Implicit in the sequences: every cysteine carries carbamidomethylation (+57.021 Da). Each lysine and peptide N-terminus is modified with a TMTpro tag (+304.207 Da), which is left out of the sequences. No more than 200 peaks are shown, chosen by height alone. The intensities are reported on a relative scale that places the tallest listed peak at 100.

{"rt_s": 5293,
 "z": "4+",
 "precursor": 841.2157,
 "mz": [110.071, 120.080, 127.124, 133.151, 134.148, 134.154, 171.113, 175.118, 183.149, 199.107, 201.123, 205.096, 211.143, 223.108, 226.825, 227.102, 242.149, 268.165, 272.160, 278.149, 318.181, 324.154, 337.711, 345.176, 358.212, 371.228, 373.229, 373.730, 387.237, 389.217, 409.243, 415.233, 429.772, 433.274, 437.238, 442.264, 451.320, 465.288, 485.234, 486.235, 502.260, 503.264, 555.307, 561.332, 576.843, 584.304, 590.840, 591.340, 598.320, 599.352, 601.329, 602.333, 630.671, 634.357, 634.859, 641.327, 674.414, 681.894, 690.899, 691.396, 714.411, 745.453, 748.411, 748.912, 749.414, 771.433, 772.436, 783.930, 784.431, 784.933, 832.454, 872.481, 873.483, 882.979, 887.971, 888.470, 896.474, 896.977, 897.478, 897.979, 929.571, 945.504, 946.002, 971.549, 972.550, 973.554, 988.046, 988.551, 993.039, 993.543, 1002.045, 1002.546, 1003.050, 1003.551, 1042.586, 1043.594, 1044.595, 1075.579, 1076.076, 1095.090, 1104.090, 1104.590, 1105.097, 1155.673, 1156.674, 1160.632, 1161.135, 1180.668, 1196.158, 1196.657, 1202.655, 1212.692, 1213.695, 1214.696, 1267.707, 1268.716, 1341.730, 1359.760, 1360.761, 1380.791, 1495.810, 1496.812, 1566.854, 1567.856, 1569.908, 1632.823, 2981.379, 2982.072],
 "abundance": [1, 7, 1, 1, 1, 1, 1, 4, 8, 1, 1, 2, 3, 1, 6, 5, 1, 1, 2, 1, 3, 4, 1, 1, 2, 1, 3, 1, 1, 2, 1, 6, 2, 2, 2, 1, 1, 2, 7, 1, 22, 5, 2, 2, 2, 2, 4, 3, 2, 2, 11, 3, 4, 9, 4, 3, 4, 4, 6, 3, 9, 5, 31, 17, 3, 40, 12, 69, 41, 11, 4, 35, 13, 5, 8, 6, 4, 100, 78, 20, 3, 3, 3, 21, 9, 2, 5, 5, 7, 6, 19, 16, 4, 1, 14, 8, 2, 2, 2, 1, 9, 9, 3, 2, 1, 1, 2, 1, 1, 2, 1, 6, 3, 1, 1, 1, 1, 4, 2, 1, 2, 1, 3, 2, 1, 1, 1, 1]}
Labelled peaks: [(175.118, "y1"), (502.260, "y4"), (601.329, "y5"), (714.411, "y6"), (771.433, "y7"), (872.481, "y8"), (971.549, "y9"), (1042.586, "y10"), (1155.673, "y11"), (1212.692, "y12"), (1359.760, "y13"), (1569.908, "y15"), (433.274, "b1"), (561.332, "b3"), (674.414, "b4"), (745.453, "b5"), (929.571, "b7"), (1180.668, "b10"), (590.840, "b10++"), (1267.707, "b11"), (634.357, "b11++"), (1380.791, "b12"), (690.899, "b12++"), (1495.810, "b13"), (748.411, "b13++"), (1566.854, "b14"), (783.930, "b14++"), (832.454, "b15++"), (896.977, "b16++"), (945.504, "b17++"), (1002.045, "b18++"), (1075.579, "b19++"), (1104.090, "b20++"), (1160.632, "b21++"), (1196.158, "b22++"), (485.234, "y4-NH3"), (584.304, "y5-NH3"), (681.894, "b12-H2O++"), (887.971, "b16-H2O++"), (993.039, "b18-H2O++"), (1095.090, "b20-H2O++"), (171.113, "internal GI"), (183.149, "internal PI-CO"), (199.107, "internal PT"), (201.123, "internal SI"), (205.096, "internal FG"), (211.143, "internal PI"), (227.102, "internal PE"), (242.149, "internal AGI"), (272.160, "internal AVT"), (318.181, "internal IFG"), (324.154, "internal PEP"), (358.212, "internal PIF"), (371.228, "internal VTGI"), (389.217, "internal FGLA"), (415.233, "internal PIFG"), (437.238, "internal PEPI"), (599.352, "internal PIFGLA"), (641.327, "internal PEPIFG"), (110.071, "Imm-H"), (120.080, "Imm-F"), (127.124, "tag reporter"), (133.151, "tag reporter"), (134.148, "tag reporter"), (134.154, "tag reporter"), (486.235, "y4-NH3 isotope"), (503.264, "y4 isotope"), (591.340, "b10++ isotope"), (602.333, "y5 isotope"), (634.859, "b11++ isotope"), (691.396, "b12++ isotope"), (748.912, "b13++ isotope"), (749.414, "b13++ 2nd isotope"), (772.436, "y7 isotope"), (784.431, "b14++ isotope"), (784.933, "b14++ 2nd isotope"), (873.483, "y8 isotope"), (888.470, "b16-H2O++ isotope"), (897.478, "b16++ isotope"), (897.979, "b16++ 2nd isotope"), (946.002, "b17++ isotope"), (972.550, "y9 isotope"), (973.554, "y9 2nd isotope"), (993.543, "b18-H2O++ isotope"), (1002.546, "b18++ isotope"), (1003.050, "b18++ 2nd isotope"), (1003.551, "b18++ 3rd isotope"), (1043.594, "y10 isotope"), (1044.595, "y10 2nd isotope"), (1076.076, "b19++ isotope"), (1104.590, "b20++ isotope"), (1105.097, "b20++ 2nd isotope"), (1156.674, "y11 isotope"), (1161.135, "b21++ isotope"), (1196.657, "b22++ isotope"), (1213.695, "y12 isotope"), (1214.696, "y12 2nd isotope"), (1268.716, "b11 isotope"), (1360.761, "y13 isotope"), (1496.812, "b13 isotope"), (1567.856, "b14 isotope")]
Call: QAGIALAGGHSIDAPEPIFGLAVTGIVPTER
Assignment confidence: very strong, 99%
Formula: C145[13C]7H246N38[15N]2O45
Error: -0.9 ppm
Explained intensity: 94%
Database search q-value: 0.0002
Stretches of unproven order: A2-G3, L6-A7, G8-H10, P28-E30

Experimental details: Enzyme: trypsin. The peptides were measured on Orbitrap Fusion Lumos.